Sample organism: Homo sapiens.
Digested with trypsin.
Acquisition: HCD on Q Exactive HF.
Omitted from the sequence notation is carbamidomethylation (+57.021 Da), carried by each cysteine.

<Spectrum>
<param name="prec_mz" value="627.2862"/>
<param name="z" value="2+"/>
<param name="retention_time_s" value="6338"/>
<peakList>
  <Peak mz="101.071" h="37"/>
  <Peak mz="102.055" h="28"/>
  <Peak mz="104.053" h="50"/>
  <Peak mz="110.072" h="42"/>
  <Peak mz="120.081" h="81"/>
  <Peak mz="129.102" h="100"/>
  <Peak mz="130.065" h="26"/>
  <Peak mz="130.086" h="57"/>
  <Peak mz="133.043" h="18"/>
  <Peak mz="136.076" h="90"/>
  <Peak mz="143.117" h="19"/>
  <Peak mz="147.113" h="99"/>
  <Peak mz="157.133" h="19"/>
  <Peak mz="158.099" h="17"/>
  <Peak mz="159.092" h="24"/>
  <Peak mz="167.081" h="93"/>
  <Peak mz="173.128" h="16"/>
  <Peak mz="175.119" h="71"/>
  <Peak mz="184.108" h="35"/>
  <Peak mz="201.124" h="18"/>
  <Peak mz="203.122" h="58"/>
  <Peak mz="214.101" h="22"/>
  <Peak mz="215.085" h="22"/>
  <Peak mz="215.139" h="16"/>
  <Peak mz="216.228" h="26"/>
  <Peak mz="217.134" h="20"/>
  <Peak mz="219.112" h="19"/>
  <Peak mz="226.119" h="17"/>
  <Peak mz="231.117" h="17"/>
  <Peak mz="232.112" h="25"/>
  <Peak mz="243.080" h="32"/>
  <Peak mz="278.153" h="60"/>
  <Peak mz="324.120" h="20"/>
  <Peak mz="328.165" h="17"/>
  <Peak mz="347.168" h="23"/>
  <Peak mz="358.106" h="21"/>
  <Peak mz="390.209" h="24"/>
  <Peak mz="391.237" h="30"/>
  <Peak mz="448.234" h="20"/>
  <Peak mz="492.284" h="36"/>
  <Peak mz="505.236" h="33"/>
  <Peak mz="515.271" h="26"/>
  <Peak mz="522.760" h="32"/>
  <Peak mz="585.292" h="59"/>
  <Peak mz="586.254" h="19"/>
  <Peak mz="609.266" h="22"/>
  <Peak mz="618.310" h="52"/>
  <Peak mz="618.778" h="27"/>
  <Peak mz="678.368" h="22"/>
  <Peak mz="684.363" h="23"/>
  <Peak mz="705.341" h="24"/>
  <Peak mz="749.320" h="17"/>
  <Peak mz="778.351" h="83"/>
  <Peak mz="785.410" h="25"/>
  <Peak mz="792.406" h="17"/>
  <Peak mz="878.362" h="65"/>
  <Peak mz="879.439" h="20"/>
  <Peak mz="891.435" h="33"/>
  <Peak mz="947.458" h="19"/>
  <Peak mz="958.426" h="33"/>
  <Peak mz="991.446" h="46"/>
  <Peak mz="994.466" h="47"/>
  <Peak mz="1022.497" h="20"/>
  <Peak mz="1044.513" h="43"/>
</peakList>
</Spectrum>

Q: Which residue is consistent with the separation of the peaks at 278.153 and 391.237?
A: Between the peaks lies a gap of 113.084, matching leucine or isoleucine (L/I), for which the residue mass is 113.084.

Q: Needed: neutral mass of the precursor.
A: Computed: 1252.558 Da. Method: (m/z − 1.00728) × 2.

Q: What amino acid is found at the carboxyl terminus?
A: Residue: lysine (K).

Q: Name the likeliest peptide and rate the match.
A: QMDSNWTLMK - 99%

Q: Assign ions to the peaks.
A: 101.07 a1+; 104.05 immonium M; 129.10 y1-H2O+; 130.09 y1-NH3+; 147.11 y1+; 159.09 immonium W; 232.11 a2+; 243.08 b2-NH3+; 278.15 y2+; 358.11 b3-NH3+; 391.24 y3+; 492.28 y4+; 618.78 precursor-NH3++; 678.37 y5+; 792.41 y6+; 879.44 y7+; 994.47 y8+
Further peaks fit a co-eluting peptide: ADRDQYELLCLDNTR [z=3] - 175.12 y1+; 390.21 y3+; 505.24 y4+; 586.25 b5+; 749.32 b6+; 778.35 y6+; 878.36 b7+; 891.44 y7+; 991.45 b8+